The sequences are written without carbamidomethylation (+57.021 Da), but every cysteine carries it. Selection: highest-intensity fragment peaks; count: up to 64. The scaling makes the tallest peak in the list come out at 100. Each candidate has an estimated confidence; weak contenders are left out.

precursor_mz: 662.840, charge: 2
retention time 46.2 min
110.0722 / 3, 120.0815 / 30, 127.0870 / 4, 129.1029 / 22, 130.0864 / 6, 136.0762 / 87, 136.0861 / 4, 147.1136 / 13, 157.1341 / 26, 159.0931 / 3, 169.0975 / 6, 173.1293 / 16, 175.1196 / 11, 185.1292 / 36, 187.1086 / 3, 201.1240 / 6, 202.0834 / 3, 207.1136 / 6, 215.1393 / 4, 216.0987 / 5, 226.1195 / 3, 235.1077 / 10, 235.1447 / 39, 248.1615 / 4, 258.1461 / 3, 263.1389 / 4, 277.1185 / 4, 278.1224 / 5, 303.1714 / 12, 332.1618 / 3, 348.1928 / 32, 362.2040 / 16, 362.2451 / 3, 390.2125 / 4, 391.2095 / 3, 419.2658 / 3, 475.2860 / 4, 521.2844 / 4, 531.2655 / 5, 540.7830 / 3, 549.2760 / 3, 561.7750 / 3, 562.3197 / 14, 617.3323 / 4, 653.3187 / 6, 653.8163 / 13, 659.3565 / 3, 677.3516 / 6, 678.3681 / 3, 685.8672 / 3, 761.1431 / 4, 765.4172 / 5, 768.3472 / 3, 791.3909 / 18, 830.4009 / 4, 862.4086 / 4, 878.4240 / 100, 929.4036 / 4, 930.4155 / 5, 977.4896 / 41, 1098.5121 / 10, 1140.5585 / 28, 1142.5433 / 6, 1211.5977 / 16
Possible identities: {"IAYVSNDSLNTK": "99%"}
Modifications: none; Protein: Kelch-like protein 29 (KLHL29, Q96CT2); Residues: 481-492; Species: Homo sapiens; Order taken from the database: none
Peak labels:
  129.1029 y(1)-18
  130.0864 y(1)-17
  136.0762 immonium Y
  147.1136 y(1)
  157.1341 a(2)
  169.0975 internal VS-18
  173.1293 internal SL-28
  185.1292 b(2)
  187.1086 internal VS
  201.1240 internal SL
  202.0834 internal SN
  207.1136 internal AY-28
  216.0987 internal NT
  235.1077 internal AY
  235.1447 internal YV-28
  248.1615 y(2)
  263.1389 internal YV
  348.1928 b(3)
  362.2040 y(3)
  475.2860 y(4)
  561.7750 y(10)-18^2
  562.3197 y(5)
  677.3516 y(6)
  791.3909 y(7)
  878.4240 y(8)
  977.4896 y(9)
  1140.5585 y(10)
  1211.5977 y(11)

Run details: The biological material was derived from Homo sapiens. The experiment used HCD for fragmentation.